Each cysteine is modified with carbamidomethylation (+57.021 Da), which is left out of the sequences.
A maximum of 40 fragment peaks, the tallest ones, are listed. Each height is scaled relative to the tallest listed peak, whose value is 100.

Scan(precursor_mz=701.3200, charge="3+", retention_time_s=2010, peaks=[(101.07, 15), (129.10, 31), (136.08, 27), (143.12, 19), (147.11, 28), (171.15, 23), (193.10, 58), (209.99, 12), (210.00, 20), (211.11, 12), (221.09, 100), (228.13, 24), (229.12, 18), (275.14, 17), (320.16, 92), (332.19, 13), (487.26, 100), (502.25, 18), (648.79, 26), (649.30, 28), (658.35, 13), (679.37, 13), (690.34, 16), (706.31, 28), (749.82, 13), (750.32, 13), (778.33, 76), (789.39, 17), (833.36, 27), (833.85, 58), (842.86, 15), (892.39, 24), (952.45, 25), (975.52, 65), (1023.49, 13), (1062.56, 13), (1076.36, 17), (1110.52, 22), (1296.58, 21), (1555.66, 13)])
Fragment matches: b2 221.09, b3 320.16, y14^2 778.33, a2 193.10, y15-NH3^2 833.85, y1-H2O 129.10, y11^2+i 649.30, y12^2 706.31, y1 147.11, immonium Y 136.08, y15-H2O^2 833.36, y11^2 648.79, y7 952.45, VQ internal 228.13, y9 1110.52, y11 1296.58, y4 502.25, y6 789.39, immonium Q 101.07, y5 658.35, y13^2+i 750.32, y13^2 749.82, y8 1023.49, y14 1555.66
ID: GYVVQGSN(+0.98)GESAYMRPEEK
Probability: 0.99
Alternatives: none in contention
Calculated mass: 2100.9422 Da; Share of listed intensity explained: 66%; Bonds covered: 13 of 18; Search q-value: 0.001; Protein: 4-hydroxy-2-oxoglutarate aldolase, mitochondrial (LOC116307006, A0A6P8J0M2)

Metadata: The sample derives from Actinia fragacea. Conditions of this sample: extract: SDT buffer protein extract, trypsin digest. For digestion, trypsin was used. Instrument: Q Exactive HF.